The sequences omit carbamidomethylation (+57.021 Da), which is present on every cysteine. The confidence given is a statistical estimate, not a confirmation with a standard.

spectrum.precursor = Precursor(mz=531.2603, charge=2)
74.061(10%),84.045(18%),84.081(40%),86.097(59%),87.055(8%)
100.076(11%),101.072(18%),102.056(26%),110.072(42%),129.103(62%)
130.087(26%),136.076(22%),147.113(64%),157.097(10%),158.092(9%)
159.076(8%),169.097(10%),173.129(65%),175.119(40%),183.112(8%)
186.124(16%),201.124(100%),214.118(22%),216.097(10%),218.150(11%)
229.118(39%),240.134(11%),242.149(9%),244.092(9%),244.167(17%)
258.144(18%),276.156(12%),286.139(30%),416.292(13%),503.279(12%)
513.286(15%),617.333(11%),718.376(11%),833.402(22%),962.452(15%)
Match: VEDTNGGIEK
Chance of being right: 0.99
Alternatives: none close
PTMs: none
Molecular formula: C43H72N12O19
Matched intensity: 59%
From protein: WD_REPEATS_REGION domain-containing protein (pwp-1, Q9NAQ2)
Position in protein: 407-416
Protein's organism: Caenorhabditis elegans
Residues the ladder does not order: G6-I8
Fragment matches:
74.061(10%) = T immonium,84.045(18%) = E-H2O immonium,84.081(40%) = K-NH3 immonium,86.097(59%) = L/I immonium,87.055(8%) = N immonium
100.076(11%) = none,101.072(18%) = none,102.056(26%) = E immonium,110.072(42%) = none,129.103(62%) = y1-H2O
130.087(26%) = y1-NH3,136.076(22%) = none,147.113(64%) = y1,157.097(10%) = none,158.092(9%) = none
159.076(8%) = none,169.097(10%) = none,173.129(65%) = none,175.119(40%) = none,183.112(8%) = none
186.124(16%) = none,201.124(100%) = a2,214.118(22%) = none,216.097(10%) = int TN,218.150(11%) = none
229.118(39%) = b2,240.134(11%) = none,242.149(9%) = none,244.092(9%) = none,244.167(17%) = none
258.144(18%) = y2-H2O,276.156(12%) = y2,286.139(30%) = none,416.292(13%) = none,503.279(12%) = y5
513.286(15%) = none,617.333(11%) = y6,718.376(11%) = y7,833.402(22%) = y8,962.452(15%) = y9

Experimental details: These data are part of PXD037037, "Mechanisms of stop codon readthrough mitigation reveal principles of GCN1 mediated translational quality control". The study's record names Caenorhabditis elegans and Homo sapiens. The protease here was trypsin. Peptides were fragmented with HCD and the spectra were recorded on Q Exactive HF.